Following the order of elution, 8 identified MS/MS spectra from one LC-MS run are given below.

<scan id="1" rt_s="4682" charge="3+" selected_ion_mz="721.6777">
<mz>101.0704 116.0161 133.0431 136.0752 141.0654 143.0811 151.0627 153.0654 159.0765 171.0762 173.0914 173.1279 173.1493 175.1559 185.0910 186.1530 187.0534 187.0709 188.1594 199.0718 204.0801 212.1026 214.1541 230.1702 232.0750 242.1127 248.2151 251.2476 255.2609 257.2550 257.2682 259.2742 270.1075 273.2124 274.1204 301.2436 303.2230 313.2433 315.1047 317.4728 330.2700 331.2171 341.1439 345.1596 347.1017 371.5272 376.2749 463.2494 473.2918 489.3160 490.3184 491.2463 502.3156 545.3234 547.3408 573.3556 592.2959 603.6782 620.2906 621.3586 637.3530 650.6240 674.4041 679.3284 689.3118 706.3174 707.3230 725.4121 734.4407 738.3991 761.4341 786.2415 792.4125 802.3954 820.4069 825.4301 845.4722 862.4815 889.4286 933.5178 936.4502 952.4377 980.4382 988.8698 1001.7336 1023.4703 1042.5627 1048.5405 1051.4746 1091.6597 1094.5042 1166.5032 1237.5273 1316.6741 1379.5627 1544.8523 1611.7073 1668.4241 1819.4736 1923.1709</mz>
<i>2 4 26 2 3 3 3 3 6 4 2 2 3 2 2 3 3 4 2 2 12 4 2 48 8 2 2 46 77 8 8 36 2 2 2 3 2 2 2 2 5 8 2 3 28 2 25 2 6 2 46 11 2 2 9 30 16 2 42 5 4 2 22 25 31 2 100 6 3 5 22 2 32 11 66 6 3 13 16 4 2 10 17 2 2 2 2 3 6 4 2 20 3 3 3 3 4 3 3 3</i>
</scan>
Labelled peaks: 133.0431 is immonium C(cam), 230.1702 is tag ion, 303.2230 is a1, 331.2171 is b1, 345.1596 is int(IC[Carbamidomethyl]A), 347.1017 is int(C[Carbamidomethyl]AD), 376.2749 is y1, 463.2494 is a2, 473.2918 is y2-NH3, 490.3184 is y2, 491.2463 is b2, 573.3556 is y3-CH4SO, 592.2959 is y9^2+, 620.2906 is b3, 637.3530 is y3, 674.4041 is y4-CH4SO, 679.3284 is a4, 689.3118 is b4-H2O, 707.3230 is b4, 738.3991 is y4, 761.4341 is y5-CH4SO, 792.4125 is a5, 802.3954 is b5-H2O, 820.4069 is b5, 825.4301 is y5, 862.4815 is y6-CH4SO, 933.5178 is y7-CH4SO, 952.4377 is a6, 980.4382 is b6, 1048.5405 is y8-CH4SO, 1051.4746 is b7, 1166.5032 is b8, 1237.5273 is b9
Possible peptides:
#1 [TMT6plex]-TC[Carbamidomethyl]ESIC[Carbamidomethyl]ADATSTM[Oxidation]NK[TMT6plex] (0.99)
Modified residues: a TMT 6/10/11-plex tag on the N-terminus, carbamidomethylation on C2, carbamidomethylation on C6, oxidation on M13 and a TMT 6/10/11-plex tag on K15
Intensity explained: 64%

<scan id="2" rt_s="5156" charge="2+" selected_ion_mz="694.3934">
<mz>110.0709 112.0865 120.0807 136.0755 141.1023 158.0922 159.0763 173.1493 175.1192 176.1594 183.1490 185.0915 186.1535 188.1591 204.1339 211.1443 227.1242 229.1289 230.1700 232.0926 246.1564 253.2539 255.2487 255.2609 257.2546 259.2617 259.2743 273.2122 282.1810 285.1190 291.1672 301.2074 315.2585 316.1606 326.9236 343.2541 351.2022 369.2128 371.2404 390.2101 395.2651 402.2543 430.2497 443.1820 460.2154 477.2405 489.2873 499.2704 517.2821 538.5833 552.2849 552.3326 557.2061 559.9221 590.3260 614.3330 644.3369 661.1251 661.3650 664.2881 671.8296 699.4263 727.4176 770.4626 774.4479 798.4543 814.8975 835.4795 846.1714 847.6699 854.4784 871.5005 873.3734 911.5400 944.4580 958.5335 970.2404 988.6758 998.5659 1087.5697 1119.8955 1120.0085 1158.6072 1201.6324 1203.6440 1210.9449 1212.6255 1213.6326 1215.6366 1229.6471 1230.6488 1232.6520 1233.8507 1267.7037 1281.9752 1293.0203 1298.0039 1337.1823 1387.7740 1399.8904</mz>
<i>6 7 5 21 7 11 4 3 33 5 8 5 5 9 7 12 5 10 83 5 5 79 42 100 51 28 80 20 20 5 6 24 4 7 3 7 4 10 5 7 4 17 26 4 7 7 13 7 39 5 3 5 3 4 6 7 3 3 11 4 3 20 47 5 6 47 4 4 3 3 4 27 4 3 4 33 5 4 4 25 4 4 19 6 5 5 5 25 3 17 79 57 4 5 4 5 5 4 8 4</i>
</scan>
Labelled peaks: 112.0865 is immonium R-NH3, 158.0922 is y1-NH3, 175.1192 is y1, 229.1289 is y2-NH3, 230.1700 is tag ion, 232.0926 is int(SGS), 246.1564 is y2, 273.2122 is a1, 282.1810 is int(PLA), 301.2074 is b1, 316.1606 is y3-NH3, 369.2128 is int(SPLA), 390.2101 is y4, 395.2651 is int(PLAL), 402.2543 is a2, 430.2497 is b2, 460.2154 is y5-NH3, 477.2405 is y5, 489.2873 is a3, 499.2704 is b3-H2O, 517.2821 is b3, 590.3260 is y6, 614.3330 is b4, 644.3369 is y7-NH3, 661.3650 is y7, 699.4263 is a5, 727.4176 is b5, 770.4626 is a6, 774.4479 is y8, 798.4543 is b6, 854.4784 is y9-NH3, 871.5005 is y9, 911.5400 is b7, 958.5335 is y10, 998.5659 is b8, 1087.5697 is y11, 1387.7740 is precursor
Possible peptides:
#1 [TMT6plex]-AESPLALSGSAR (0.99)
Modified residues: a TMT 6/10/11-plex tag on the N-terminus
Intensity explained: 42%

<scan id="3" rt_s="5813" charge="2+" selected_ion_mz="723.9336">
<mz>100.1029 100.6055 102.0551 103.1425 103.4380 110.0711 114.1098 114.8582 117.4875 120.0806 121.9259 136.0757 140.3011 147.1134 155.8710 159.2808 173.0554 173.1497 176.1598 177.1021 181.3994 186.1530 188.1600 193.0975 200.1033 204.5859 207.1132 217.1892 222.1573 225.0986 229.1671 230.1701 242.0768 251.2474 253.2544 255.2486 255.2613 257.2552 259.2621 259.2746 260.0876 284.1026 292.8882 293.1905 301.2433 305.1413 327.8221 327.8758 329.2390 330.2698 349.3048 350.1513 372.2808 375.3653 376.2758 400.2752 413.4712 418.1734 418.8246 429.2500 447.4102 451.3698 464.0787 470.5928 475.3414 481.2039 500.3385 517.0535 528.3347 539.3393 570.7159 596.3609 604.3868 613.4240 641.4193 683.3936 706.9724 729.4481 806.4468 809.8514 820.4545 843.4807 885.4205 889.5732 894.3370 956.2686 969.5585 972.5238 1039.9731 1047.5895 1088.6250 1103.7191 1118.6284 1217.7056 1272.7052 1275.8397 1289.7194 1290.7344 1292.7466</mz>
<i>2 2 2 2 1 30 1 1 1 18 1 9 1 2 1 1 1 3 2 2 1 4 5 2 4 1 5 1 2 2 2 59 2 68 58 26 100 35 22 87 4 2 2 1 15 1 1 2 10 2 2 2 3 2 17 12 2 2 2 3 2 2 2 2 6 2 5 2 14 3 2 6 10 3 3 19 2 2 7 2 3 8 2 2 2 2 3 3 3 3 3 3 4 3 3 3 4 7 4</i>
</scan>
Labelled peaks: 102.0551 is immonium E, 230.1701 is tag ion, 301.2433 is a1, 329.2390 is b1, 372.2808 is a2, 376.2758 is y1, 400.2752 is b2, 475.3414 is y2, 500.3385 is a3, 528.3347 is b3, 604.3868 is y3, 613.4240 is a4, 641.4193 is b4, 806.4468 is y5, 843.4807 is b6, 972.5238 is b7, 1047.5895 is y7, 1118.6284 is y8
Possible peptides:
#1 [TMT6plex]-VAQLSDEVK[TMT6plex] (0.90)
Modified residues: a TMT 6/10/11-plex tag on the N-terminus and a TMT 6/10/11-plex tag on K9
Intensity explained: 23%

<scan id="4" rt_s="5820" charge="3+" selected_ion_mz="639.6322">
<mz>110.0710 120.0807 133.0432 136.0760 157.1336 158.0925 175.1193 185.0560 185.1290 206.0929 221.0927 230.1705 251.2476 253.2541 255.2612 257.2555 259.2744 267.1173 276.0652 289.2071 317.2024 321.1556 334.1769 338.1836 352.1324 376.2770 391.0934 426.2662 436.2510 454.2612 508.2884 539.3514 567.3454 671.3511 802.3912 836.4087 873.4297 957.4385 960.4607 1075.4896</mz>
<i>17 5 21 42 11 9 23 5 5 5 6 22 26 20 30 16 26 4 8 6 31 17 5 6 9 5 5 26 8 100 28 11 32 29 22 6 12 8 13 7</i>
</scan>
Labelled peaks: 110.0710 is immonium H, 133.0432 is immonium C(cam), 136.0760 is immonium Y, 158.0925 is y1-NH3, 175.1193 is y1, 221.0927 is int(YG), 230.1705 is tag ion, 276.0652 is int(C[Carbamidomethyl]D), 289.2071 is a1, 317.2024 is b1, 321.1556 is y2-NH3, 334.1769 is int(YGL), 338.1836 is y2, 352.1324 is int(MYG), 391.0934 is int(C[Carbamidomethyl]DD), 426.2662 is a2, 436.2510 is b2-H2O, 454.2612 is b2, 508.2884 is y4, 539.3514 is a3, 567.3454 is b3, 671.3511 is y5, 802.3912 is y6, 873.4297 is y7, 957.4385 is b6, 960.4607 is y8, 1075.4896 is y9
Possible peptides:
#1 [TMT6plex]-SHLC[Carbamidomethyl]DDSAMYGLYR (0.99)
Modified residues: a TMT 6/10/11-plex tag on the N-terminus and carbamidomethylation on C4
Intensity explained: 76%

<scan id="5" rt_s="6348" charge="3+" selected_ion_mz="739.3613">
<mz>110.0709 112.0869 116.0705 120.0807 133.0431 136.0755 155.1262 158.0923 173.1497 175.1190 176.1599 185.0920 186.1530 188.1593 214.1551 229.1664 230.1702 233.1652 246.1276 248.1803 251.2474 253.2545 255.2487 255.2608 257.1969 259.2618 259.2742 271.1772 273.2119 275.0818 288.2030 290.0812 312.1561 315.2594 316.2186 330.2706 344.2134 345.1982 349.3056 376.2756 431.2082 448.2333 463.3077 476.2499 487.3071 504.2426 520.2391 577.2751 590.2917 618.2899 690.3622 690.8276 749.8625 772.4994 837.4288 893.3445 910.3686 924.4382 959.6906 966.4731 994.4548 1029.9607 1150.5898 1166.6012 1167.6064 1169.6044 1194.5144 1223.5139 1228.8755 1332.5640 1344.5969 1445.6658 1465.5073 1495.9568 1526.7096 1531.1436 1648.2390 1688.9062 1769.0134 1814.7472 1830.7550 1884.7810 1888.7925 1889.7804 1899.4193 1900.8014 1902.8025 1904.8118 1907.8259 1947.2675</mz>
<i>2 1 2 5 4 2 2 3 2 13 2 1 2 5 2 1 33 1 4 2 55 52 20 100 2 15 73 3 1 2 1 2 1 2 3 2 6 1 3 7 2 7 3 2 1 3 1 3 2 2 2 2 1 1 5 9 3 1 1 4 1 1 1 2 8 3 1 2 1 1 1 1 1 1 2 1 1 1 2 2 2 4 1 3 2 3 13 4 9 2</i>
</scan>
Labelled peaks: 112.0869 is immonium R-NH3, 120.0807 is immonium F, 133.0431 is immonium C(cam), 158.0923 is y1-NH3, 175.1190 is y1, 230.1702 is tag ion, 271.1772 is y2-NH3, 288.2030 is y2, 316.2186 is a1, 344.2134 is b1, 431.2082 is y3-NH3, 448.2333 is y3, 476.2499 is a2, 504.2426 is b2, 577.2751 is y4, 590.2917 is a3, 618.2899 is b3, 690.3622 is y5, 837.4288 is y6, 893.3445 is b5, 966.4731 is y7, 1526.7096 is b8
Possible peptides:
#1 [TMT6plex]-NC[Carbamidomethyl]NC[Carbamidomethyl]DK[TMT6plex]EFLEC[Carbamidomethyl]LR (0.90)
Modified residues: a TMT 6/10/11-plex tag on the N-terminus, carbamidomethylation on C2, carbamidomethylation on C4, a TMT 6/10/11-plex tag on K6 and carbamidomethylation on C11
Intensity explained: 20%

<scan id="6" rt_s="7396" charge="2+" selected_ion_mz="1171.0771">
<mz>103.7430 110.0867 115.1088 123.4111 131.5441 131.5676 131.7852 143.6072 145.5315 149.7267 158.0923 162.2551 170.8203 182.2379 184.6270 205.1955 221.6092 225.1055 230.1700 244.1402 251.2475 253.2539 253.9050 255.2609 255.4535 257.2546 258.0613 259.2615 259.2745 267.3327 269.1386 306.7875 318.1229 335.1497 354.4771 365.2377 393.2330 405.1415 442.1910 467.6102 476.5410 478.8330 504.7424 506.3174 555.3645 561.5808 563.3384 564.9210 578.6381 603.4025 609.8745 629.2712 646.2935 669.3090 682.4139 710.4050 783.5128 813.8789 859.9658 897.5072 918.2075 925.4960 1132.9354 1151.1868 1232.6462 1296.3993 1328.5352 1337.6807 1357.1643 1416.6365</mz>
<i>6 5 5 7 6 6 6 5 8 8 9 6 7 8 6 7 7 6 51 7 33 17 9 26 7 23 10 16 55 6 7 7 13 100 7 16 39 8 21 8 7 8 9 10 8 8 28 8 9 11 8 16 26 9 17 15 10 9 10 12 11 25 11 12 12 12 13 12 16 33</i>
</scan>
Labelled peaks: 158.0923 is y1-NH3, 230.1700 is tag ion, 318.1229 is y2-NH3, 335.1497 is y2, 365.2377 is a1, 393.2330 is b1, 442.1910 is int(PTNE), 506.3174 is b2, 563.3384 is b3, 629.2712 is y5-NH3, 646.2935 is y5, 682.4139 is a4, 710.4050 is b4, 897.5072 is a6, 925.4960 is b6, 1416.6365 is y12
Possible peptides:
#1 [TMT6plex]-YIGFSQPTNEVTEPVDC[Carbamidomethyl]R (0.90)
Modified residues: a TMT 6/10/11-plex tag on the N-terminus and carbamidomethylation on C17
Intensity explained: 43%

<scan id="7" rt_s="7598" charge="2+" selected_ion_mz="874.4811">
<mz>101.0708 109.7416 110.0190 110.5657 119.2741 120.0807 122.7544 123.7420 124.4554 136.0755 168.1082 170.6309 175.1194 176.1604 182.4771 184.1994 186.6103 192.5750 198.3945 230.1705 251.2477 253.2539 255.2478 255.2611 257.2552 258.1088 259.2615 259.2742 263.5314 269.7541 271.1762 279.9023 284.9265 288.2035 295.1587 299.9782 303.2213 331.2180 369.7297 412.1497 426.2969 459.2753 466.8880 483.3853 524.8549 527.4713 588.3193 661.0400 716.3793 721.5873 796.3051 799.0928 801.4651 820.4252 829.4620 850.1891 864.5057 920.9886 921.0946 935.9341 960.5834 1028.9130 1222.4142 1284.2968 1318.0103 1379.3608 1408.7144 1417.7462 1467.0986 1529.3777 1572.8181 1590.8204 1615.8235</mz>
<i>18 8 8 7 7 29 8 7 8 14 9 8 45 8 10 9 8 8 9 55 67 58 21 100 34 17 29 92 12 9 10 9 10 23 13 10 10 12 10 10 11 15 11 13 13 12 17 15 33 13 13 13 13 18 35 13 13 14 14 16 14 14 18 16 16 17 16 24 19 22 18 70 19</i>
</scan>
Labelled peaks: 101.0708 is immonium Q, 120.0807 is immonium F, 175.1194 is y1, 230.1705 is tag ion, 271.1762 is y2-NH3, 288.2035 is y2, 303.2213 is a1, 331.2180 is b1, 459.2753 is b2, 588.3193 is b3, 716.3793 is b4, 801.4651 is a5, 820.4252 is y7, 829.4620 is b5, 1417.7462 is y12
Possible peptides:
#1 [TMT6plex]-TQEQIVAGFQELR (0.99)
Modified residues: a TMT 6/10/11-plex tag on the N-terminus
Intensity explained: 25%

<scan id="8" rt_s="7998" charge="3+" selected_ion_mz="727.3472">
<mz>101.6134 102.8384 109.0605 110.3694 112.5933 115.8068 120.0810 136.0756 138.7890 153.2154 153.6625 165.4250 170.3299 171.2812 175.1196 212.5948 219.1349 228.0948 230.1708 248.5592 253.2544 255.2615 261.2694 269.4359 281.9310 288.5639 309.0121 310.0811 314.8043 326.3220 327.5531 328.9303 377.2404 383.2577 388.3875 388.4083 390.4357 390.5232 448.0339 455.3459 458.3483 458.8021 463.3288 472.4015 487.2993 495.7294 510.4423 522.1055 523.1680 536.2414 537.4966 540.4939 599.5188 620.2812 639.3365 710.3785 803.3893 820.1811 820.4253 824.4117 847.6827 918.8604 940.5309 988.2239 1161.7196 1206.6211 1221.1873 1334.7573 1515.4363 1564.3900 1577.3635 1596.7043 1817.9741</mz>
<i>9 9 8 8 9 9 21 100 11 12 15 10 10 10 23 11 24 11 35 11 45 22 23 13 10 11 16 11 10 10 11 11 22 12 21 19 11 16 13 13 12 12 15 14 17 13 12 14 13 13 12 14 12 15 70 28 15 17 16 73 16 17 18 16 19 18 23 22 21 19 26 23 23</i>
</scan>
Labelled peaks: 120.0810 is immonium F, 136.0756 is immonium Y, 175.1196 is y1, 230.1708 is tag ion, 377.2404 is b1, 487.2993 is y5, 639.3365 is b3, 710.3785 is b4, 824.4117 is b5
Possible peptides:
#1 [TMT6plex]-FFDANYQGNEYDAVAAR (0.90)
Modified residues: a TMT 6/10/11-plex tag on the N-terminus
Intensity explained: 29%

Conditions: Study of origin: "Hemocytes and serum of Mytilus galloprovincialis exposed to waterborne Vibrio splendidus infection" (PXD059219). Taxonomy: Mytilus galloprovincialis. Hemolymph pools centrifuged into hemocytes and serum; urea/thiourea/CHAPS lysis, acetone precipitation, TCEP/IAA, trypsin digestion; TMT-10plex labelling (5 control, 5 infected), high-pH reversed-phase fractionation into 8 fractions; nanoLC-MS/MS on LTQ-Orbitrap Elite. The sample: run type: fraction series; material: hemocytes; tmt mix: 5 control and 5 Vibrio splendidus infected pools; fraction: high pH fraction 4. Peptides were produced with trypsin as the protease. MS instrument: LTQ Orbitrap Elite.